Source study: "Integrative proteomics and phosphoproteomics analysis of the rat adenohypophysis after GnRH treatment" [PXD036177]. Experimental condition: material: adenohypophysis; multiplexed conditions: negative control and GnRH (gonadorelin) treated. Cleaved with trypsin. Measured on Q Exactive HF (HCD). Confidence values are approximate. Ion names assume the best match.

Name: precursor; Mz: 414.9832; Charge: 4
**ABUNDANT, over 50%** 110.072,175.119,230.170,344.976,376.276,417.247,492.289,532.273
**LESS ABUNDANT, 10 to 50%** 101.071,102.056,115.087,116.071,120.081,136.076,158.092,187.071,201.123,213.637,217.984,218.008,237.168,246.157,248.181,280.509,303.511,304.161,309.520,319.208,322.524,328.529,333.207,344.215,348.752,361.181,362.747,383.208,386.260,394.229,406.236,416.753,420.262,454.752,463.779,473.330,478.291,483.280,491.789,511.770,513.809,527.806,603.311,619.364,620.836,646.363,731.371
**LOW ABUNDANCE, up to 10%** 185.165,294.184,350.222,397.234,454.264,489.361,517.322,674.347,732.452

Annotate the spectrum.
175.119 -> y1 +R, 304.161 -> y2 +E, 417.247 -> y3 +L, 532.273 -> y4 +D, 603.311 -> y5 +A, 674.347 -> y6 +A, 731.371 -> y7 +G, 362.747 -> b2++ +[TMT6plex]-K[TMT6plex]H, 420.262 -> b3++ +D, 280.509 -> b3+++, 463.779 -> b4++ +S, 309.520 -> b4+++, 492.289 -> b5++ +G, 328.529 -> b5+++, 527.806 -> b6++ +A, 620.836 -> b8++ +AD, 158.092 -> y1-NH3, 483.280 -> b5-H2O++, 187.071 -> int. AD, 102.056 -> Imm-E, 110.072 -> Imm-H, 230.170 -> whole tag

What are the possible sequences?
  [TMT6plex]-K[TMT6plex]HDSGAADLER [very high]

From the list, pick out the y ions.
y1, y2, y3, y4, y5, y6 and y7.